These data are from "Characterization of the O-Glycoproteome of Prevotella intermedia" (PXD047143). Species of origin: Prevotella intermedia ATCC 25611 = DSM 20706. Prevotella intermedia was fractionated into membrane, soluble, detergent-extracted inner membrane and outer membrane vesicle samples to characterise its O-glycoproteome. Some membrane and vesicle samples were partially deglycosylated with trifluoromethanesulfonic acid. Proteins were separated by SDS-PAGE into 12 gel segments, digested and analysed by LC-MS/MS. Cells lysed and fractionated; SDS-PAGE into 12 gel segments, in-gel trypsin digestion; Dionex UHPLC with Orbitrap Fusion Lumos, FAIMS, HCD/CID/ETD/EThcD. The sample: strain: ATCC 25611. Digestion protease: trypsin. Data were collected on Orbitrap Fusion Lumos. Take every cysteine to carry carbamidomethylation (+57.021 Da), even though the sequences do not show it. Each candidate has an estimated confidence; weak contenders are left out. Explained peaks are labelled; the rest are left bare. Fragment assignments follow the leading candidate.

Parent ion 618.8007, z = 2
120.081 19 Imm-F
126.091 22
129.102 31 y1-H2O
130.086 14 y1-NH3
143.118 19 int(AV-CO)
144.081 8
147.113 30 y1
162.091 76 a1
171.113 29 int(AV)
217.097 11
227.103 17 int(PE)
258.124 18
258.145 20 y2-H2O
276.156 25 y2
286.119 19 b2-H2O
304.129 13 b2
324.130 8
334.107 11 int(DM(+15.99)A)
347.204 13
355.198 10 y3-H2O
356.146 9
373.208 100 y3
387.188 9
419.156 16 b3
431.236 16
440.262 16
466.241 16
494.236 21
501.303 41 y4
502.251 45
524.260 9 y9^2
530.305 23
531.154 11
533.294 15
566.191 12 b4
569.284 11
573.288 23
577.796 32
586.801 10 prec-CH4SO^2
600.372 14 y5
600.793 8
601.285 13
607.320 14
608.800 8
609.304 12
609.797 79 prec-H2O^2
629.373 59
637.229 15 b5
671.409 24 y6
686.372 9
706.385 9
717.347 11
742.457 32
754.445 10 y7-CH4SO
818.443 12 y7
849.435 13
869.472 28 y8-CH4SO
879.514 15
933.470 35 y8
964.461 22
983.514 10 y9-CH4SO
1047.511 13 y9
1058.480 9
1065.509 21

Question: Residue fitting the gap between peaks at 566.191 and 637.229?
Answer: Difference 71.038, in line with alanine (A) (residue mass 71.037).

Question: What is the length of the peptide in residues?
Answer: A total of 10 residues.

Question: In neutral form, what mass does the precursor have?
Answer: M = (m/z − 1.00728) × 2 = 1235.587 Da.

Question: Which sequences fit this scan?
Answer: (+42.01)-FNDM(+15.99)AVKPEK - high

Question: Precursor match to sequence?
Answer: Error +1.0 ppm vs. calculated m/z 618.8001.

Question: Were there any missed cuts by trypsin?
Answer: Zero missed sites.

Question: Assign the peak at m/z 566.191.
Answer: m/z 566.191 = b4; the first 4 residues (FNDM), charge 1+.

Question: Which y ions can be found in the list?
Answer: y1, y2, y3, y4, y5, y6, y7, y8 and y9.